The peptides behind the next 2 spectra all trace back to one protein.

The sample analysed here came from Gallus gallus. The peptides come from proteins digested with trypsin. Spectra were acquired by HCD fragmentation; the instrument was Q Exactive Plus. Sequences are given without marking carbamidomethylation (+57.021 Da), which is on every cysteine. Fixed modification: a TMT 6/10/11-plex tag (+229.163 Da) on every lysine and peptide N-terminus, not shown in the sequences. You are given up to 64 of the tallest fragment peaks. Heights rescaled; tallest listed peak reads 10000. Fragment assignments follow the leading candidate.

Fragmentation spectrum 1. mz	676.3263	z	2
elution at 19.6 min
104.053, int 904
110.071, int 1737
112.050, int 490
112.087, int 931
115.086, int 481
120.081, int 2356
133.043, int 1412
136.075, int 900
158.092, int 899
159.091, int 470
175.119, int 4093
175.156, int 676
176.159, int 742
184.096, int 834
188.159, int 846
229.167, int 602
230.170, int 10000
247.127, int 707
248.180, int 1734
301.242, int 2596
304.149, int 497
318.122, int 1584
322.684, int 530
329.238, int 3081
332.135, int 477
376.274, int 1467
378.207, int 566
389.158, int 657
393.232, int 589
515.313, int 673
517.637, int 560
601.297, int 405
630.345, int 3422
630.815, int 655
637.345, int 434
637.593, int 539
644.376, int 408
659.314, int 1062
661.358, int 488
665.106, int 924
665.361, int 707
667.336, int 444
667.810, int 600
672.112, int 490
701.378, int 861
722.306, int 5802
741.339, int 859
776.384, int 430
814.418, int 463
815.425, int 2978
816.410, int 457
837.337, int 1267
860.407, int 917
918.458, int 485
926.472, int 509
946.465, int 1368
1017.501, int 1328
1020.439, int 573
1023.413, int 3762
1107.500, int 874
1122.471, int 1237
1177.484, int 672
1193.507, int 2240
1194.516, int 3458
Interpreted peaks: 175.119 = y1; 722.306 = y6; 837.337 = y7; 1023.413 = y8; 329.238 = b1; 515.313 = b2; 630.345 = b3; 701.378 = b4; 815.425 = b5; 946.465 = b6; 1017.501 = b7; 158.092 = y1-NH3; 318.122 = y2-NH3; 389.158 = y3-NH3; 301.242 = a1; 667.810 = parent-NH3²⁺; 104.053 = imm. M; 112.087 = imm. R-NH3; 133.043 = imm. C(cam); 159.091 = imm. W; 230.170 = whole tag
ID: VWDANMACR
P(correct): 99%
Alternatives: nothing close

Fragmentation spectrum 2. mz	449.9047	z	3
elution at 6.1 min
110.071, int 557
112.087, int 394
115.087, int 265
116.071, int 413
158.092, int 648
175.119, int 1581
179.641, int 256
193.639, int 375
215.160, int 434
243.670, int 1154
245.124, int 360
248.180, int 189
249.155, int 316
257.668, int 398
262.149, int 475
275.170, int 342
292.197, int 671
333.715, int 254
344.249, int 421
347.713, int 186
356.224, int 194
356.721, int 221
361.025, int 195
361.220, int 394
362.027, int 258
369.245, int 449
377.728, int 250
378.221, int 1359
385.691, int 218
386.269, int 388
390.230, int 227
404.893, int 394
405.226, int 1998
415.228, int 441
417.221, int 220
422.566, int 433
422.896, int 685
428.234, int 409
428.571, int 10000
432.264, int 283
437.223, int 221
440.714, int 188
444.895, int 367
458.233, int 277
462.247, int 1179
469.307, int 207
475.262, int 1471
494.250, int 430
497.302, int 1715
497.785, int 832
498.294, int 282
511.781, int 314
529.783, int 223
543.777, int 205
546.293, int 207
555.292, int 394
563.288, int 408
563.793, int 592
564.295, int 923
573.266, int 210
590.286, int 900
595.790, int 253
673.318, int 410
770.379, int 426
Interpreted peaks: 175.119 = y1; 262.149 = y2; 361.220 = y3; 475.262 = y4; 590.286 = y5; 386.269 = b1; 193.639 = b1²⁺; 257.668 = b2²⁺; 437.223 = b5²⁺; 494.250 = b6²⁺; 543.777 = b7²⁺; 158.092 = y1-NH3; 245.124 = y2-NH3; 458.233 = y4-NH3; 573.266 = y5-NH3; 770.379 = y7-CH4SO; 497.302 = b2-NH3; 249.155 = b2-NH3²⁺; 428.571 = parent-CH4SO³⁺; 112.087 = imm. R-NH3
ID: RQPM[Oxidation]DNVSR
P(correct): 99%
Alternatives: nothing close

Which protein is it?
Integrator complex subunit 1 (INTS1, A0A8V0Z496).